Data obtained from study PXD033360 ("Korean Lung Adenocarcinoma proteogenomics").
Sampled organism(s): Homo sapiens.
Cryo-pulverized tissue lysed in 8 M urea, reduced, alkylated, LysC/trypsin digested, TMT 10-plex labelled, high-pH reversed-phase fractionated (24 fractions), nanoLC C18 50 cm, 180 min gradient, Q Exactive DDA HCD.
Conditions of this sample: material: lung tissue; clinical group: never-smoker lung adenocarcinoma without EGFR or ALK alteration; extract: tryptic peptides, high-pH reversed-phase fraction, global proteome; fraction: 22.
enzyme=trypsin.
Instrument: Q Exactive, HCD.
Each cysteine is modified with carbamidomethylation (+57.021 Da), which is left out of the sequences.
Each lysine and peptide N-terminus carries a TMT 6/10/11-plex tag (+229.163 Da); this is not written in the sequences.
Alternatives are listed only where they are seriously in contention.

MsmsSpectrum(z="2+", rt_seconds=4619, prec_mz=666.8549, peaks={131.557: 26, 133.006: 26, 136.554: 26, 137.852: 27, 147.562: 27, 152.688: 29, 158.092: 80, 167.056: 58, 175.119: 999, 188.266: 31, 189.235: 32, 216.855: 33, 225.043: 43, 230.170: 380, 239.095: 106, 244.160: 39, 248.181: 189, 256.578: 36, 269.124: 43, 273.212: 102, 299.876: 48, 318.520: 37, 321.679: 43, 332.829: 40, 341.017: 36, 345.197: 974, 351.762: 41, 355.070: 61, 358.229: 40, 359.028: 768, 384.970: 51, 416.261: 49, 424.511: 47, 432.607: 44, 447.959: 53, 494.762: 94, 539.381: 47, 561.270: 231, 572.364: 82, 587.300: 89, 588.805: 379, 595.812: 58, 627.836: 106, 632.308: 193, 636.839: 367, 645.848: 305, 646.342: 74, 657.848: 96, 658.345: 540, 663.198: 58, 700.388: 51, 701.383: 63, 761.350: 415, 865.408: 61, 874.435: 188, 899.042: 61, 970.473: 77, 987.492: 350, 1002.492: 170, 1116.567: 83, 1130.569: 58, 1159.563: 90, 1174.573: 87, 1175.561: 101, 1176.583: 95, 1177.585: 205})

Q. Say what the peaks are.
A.
175.119: y_1 +R
572.364: y_4 +LQR
494.762: y_8^2
345.197: b_1 +D
561.270: b_3 +SE
632.308: b_4 +A
761.350: b_5 +E
874.435: b_6 +L
1002.492: b_7 +Q
158.092: y_1-NH3
657.848: p-H2O^2
658.345: p-NH3^2
230.170: intact tag

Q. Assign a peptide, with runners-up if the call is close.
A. DSEAELQRR (98%)

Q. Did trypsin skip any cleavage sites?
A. The missed-cleavage count is 1, with no cut after R8.